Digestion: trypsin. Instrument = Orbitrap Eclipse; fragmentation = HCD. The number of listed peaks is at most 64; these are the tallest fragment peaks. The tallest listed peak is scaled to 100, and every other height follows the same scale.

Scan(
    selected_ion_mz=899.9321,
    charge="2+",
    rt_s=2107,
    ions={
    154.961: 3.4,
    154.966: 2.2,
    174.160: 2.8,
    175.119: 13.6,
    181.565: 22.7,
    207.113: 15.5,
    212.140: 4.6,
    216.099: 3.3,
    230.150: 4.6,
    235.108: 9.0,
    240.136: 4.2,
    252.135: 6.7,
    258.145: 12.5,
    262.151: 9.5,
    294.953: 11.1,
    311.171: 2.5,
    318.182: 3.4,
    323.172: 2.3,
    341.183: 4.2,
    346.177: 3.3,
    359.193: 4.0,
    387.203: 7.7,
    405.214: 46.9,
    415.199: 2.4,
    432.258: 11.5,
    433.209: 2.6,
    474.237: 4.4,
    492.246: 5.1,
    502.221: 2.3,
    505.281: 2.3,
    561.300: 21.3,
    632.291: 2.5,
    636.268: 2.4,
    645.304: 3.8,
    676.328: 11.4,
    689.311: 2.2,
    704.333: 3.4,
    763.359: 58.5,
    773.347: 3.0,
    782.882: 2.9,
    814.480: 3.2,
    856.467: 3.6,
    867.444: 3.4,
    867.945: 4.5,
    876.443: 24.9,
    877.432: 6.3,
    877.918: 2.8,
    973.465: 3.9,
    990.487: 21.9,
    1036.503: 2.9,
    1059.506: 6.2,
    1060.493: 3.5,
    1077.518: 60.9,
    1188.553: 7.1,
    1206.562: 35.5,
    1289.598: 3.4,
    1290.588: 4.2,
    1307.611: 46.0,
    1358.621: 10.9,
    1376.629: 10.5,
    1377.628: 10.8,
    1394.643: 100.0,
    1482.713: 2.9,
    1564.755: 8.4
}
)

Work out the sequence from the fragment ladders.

Precursor record: m/z 899.9321 | charge 2+ | neutral mass 1797.850 Da.

The y-ion series, read from the C-terminus, with a start of 19.018 (water plus a proton):
y1 175.119: +156.101 = R
y2 262.151: +87.032 = S
y(n) 432.258: +170.107 = possibly A + V, or G + L/I (order not shown)
y(n) 561.300: +129.042 = E
y(n) 676.328: +115.028 = D
y(n) 763.359: +87.031 = S
y(n) 876.443: +113.084 = L/I
y(n) 990.487: +114.044 = N
y(n) 1077.518: +87.031 = S
y(n) 1206.562: +129.044 = E
y(n) 1307.611: +101.049 = T
y(n) 1394.643: +87.032 = S
y(n) 1564.755: +170.112 = possibly A + V, or G + L/I (order not shown)
Last y ion to MH+: 234.10 = possibly A + Y, or F + S, or H + P (order not shown)

We read the b series from the N-terminus, starting from a proton (1.007):
b2 235.108: +234.101 = possibly A + Y, or F + S, or H + P (order not shown)
b(n) 405.214: +170.106 = possibly A + V, or G + L/I (order not shown)
b(n) 492.246: +87.032 = S
b(n) 1036.503: +544.257 = an unassigned stretch

That gives [234.101][170.106]STESNLSDE[170.107]SR; these steps do not settle the rest. Leu and Ile weigh the same, so both are written L.

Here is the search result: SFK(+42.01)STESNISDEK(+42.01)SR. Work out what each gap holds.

SF accounts for the 234.101 gap (calc. 234.100).
K(+42.01) accounts for the 170.106 gap (calc. 170.106).
K(+42.01) accounts for the 170.107 gap (calc. 170.106).
Calculated mass 1797.838 Da; observed 1797.850 Da.

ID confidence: 90%
Labelled peaks: 175.119 y1, 207.113 a2, 230.150 internal K(+42.01)S-CO, 235.108 b2, 240.136 internal K(+42.01)S-H2O, 258.145 internal K(+42.01)S, 262.151 y2, 318.182 internal FK(+42.01), 341.183 internal K(+42.01)ST-H2O, 359.193 internal K(+42.01)ST, 387.203 b3-H2O, 405.214 b3, 432.258 y3, 474.237 b4-H2O, 492.246 b4, 561.300 y4, 645.304 y11-H2O 2+, 676.328 y5, 689.311 y12-NH3 2+, 704.333 b6-H2O, 763.359 y6, 782.882 y13 2+, 876.443 y7, 973.465 y8-NH3, 990.487 y8, 1036.503 b9, 1059.506 y9-H2O, 1060.493 y9-NH3, 1077.518 y9, 1188.553 y10-H2O, 1206.562 y10, 1289.598 y11-H2O, 1290.588 y11-NH3, 1307.611 y11, 1376.629 y12-H2O, 1377.628 y12-H2O isotope, 1394.643 y12, 1564.755 y13